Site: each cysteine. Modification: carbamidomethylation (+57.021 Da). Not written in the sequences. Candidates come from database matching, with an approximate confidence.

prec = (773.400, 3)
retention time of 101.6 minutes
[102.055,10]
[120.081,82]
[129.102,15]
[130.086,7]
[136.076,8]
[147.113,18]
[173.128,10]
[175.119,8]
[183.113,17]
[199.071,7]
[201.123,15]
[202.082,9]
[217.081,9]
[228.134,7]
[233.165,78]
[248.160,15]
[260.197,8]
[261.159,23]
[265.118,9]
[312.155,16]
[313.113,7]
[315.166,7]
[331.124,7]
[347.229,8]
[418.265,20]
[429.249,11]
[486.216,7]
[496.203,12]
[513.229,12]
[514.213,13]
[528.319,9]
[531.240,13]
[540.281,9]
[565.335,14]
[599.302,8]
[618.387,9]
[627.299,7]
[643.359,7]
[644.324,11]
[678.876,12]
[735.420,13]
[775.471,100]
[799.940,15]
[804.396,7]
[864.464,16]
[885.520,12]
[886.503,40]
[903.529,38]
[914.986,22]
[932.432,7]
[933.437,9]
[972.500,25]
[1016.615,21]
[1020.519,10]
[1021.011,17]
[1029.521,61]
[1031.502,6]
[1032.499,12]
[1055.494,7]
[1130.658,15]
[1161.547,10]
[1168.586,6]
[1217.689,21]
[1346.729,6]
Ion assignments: 102.055 (immonium E), 120.081 (immonium F), 129.102 (y1-H2O), 130.086 (y1-NH3), 147.113 (y1), 199.071 (int DT-H2O), 201.123 (y4-NH3^2+), 217.081 (int DT), 228.134 (int LN), 233.165 (a2), 260.197 (y2), 261.159 (b2), 313.113 (int NDT-H2O), 331.124 (int NDT), 418.265 (y4), 618.387 (y6), 643.359 (y12^2+), 678.876 (y13^2+), 735.420 (y14^2+), 799.940 (y15^2+), 864.464 (y16^2+), 914.986 (y17^2+), 972.500 (y18^2+), 1020.519 (y19-H2O^2+), 1029.521 (y19^2+)
Leading candidate: FLNDTEELAVARPEDTVGTLK
Probability: 0.99
Modified residues: none
Calculated monoisotopic mass: 2317.1802 Da
Cleavages seen: 12 of 20
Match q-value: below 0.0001
Observed mass: 2317.178 Da
Apparently also in the isolation window: LSESNIQPIFAVTK (2+, m/z 773.93): 248.160 (y2), 347.229 (y3), 531.240 (b5), 565.335 (y5), 644.324 (b6), 775.471 (y7), 903.529 (y8), 1016.615 (y9), 1130.658 (y10), 1217.689 (y11), 1346.729 (y12)

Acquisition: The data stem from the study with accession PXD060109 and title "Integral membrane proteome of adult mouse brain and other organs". The biological material was derived from Mus musculus. Conditions of this sample: genotype: wild type; material: intestine; extract: integral membrane fraction (carbonate-extracted); time: adult. Cleavage enzyme: trypsin.